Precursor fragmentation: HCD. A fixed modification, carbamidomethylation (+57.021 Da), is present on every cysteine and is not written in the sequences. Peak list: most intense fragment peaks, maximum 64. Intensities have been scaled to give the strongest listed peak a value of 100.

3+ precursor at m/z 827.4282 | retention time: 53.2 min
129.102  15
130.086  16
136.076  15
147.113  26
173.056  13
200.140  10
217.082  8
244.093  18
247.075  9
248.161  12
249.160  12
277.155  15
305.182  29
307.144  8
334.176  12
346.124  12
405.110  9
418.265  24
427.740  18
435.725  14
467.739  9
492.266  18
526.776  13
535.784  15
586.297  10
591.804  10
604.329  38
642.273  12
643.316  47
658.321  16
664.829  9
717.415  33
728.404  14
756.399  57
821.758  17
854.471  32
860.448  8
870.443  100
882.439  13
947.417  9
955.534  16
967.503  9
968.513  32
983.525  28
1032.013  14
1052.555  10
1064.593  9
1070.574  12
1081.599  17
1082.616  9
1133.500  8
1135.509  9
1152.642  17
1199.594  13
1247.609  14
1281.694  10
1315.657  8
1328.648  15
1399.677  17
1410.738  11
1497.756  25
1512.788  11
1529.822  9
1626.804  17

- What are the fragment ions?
  b8	870.443
b7	756.399
b6	643.316
y6	604.329
y7	717.415
y9	968.513
y8	854.471
y3	305.182
b9	983.525
y1	147.113
y14	1497.756
y4	418.265
y8^2+	427.740
b9^2+	492.266
b15	1626.804
b13	1399.677
y10	1081.599
prec-NH3^3+	821.758
y11	1152.642
y1-NH3	130.086
a9	955.534
y1-H2O	129.102
b10^2+	535.784
b12	1328.648
b19^2+	1032.013
b8^2+	435.725
a7	728.404
b10-H2O^2+	526.776
b11	1199.594
b16^2+	882.439
int SEE	346.124
b10	1070.574
y2	248.161
y13	1410.738
b10-H2O	1052.555
y12	1281.694
b5	586.297
b12^2+	664.829
b18^2+	967.503
int SE	217.082

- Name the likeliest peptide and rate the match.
  RAQTEGINISEEALNHLGEIGTK
P(correct): 99%

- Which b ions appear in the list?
  b5, b6, b7, b8, b9, b10, b11, b12, b13, b15, b16, b18 and b19.